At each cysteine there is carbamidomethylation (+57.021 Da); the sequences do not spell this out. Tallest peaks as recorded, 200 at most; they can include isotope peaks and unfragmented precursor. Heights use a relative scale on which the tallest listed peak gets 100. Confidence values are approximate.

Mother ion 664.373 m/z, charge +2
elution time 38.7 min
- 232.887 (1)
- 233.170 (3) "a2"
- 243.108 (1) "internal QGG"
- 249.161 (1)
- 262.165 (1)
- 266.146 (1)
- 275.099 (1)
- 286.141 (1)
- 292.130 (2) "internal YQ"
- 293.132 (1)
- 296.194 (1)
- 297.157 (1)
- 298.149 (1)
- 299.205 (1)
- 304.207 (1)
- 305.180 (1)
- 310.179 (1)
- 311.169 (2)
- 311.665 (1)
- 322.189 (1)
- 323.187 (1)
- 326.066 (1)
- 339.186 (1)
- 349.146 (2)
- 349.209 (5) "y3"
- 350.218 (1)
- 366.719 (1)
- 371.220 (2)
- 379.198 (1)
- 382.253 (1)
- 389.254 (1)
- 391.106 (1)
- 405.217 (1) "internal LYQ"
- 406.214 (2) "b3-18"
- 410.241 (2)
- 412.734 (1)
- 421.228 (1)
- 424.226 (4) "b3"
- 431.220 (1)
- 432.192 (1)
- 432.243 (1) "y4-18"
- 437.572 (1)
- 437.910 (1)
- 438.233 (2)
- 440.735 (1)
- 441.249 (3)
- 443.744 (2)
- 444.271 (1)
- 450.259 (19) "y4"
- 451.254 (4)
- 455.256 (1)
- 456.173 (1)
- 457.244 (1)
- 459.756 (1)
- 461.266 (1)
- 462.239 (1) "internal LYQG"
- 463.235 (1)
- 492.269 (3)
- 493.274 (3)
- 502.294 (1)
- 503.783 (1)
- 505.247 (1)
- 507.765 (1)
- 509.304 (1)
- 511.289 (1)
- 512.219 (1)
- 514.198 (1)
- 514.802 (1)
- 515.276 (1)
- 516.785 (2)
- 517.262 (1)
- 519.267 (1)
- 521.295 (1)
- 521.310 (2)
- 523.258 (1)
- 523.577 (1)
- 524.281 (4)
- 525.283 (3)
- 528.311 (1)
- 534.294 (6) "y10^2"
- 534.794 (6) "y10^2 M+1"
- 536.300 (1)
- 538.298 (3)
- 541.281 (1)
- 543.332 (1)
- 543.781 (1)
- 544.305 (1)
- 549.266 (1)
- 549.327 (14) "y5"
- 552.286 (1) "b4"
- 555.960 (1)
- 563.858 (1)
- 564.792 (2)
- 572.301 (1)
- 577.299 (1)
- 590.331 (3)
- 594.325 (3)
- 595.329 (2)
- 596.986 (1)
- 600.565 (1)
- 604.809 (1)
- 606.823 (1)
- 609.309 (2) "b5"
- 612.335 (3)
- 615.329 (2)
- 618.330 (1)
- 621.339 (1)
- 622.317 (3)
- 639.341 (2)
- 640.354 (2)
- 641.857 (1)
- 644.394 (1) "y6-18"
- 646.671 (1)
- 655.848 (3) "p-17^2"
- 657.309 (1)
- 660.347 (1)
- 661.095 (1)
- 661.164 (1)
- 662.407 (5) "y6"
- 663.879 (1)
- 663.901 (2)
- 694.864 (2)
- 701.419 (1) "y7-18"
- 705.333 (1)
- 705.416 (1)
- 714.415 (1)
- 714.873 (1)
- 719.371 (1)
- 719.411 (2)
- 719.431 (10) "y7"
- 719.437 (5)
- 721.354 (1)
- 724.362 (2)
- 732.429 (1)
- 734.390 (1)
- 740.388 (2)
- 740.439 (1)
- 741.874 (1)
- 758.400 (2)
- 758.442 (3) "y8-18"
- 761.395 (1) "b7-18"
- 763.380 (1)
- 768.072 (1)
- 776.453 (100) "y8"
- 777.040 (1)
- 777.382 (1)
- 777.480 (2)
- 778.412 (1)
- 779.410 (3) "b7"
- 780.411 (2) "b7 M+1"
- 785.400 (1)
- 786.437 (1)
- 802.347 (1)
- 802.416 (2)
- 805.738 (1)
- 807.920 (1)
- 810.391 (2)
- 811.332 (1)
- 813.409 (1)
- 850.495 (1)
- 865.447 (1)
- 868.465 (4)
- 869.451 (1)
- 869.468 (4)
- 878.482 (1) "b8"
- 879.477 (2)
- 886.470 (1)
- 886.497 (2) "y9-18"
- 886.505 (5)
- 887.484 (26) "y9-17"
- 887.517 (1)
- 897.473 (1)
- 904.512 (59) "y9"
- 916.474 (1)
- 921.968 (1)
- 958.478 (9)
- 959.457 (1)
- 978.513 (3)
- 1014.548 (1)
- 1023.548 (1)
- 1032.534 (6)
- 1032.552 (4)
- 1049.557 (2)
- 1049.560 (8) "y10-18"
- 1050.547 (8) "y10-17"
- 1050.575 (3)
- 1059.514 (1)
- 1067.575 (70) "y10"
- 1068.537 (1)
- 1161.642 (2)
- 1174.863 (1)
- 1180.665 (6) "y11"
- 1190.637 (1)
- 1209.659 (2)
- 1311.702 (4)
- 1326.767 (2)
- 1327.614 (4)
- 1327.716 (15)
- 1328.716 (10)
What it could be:
1. FLYQGGLVTTTK, 0.99
Theoretical neutral mass: 1326.7184 Da | Bond coverage: 9 of 11 | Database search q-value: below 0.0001 | Protein match: Trehalase (D1632_16385, A0A3M7L5B2) | Taxon: Chryseobacterium nematophagum | Precursor neutral mass: 1326.731 Da

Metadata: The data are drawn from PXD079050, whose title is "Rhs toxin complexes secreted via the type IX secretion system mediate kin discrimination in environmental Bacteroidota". Derived from Chryseobacterium nematophagum. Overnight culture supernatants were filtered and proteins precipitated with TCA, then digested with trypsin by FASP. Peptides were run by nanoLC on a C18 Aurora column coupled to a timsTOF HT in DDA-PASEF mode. Conditions of this sample: material: culture supernatant (secreted proteins); time: overnight culture; extract: TCA precipitation. Protein cleavage by trypsin. The measurements were made on timsTOF HT.